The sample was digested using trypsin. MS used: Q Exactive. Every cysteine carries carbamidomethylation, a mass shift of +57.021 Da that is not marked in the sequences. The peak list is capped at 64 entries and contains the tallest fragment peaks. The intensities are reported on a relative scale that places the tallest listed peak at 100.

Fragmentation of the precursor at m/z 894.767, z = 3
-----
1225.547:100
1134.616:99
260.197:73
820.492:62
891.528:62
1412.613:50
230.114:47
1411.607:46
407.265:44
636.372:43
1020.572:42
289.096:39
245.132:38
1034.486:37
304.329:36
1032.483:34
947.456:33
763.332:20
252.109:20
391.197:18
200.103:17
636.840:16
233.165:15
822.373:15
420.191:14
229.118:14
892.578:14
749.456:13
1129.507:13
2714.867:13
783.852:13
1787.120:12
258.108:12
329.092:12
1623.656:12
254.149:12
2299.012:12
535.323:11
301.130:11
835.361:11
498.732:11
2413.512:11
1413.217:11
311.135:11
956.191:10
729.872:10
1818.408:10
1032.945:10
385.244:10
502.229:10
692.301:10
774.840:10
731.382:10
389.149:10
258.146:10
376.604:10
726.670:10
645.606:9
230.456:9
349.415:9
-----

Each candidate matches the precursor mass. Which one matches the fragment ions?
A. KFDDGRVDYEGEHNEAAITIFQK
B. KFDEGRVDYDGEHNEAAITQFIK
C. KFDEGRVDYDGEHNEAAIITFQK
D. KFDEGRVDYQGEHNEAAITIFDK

KFDEGRVDYDGEHNEAAITQFIK, labeled B.

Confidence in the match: very strong
Matched peaks: 1225.547 [b10+]; 1134.616 [y10+]; 260.197 [y2+]; 820.492 [y7+]; 891.528 [y8+]; 1412.613 [b12+ iso1]; 230.114 [internal-TQ]; 1411.607 [b12+]; 407.265 [y3+]; 636.372 [y5+]; 1020.572 [y9+]; 947.456 [b8+]; 252.109 [b4-NH3++]; 391.197 [b3+]; 749.456 [y6+]; 1129.507 [b20-H2O++]; 535.323 [y4+]; 502.229 [b4-H2O+]; 774.840 [b13++]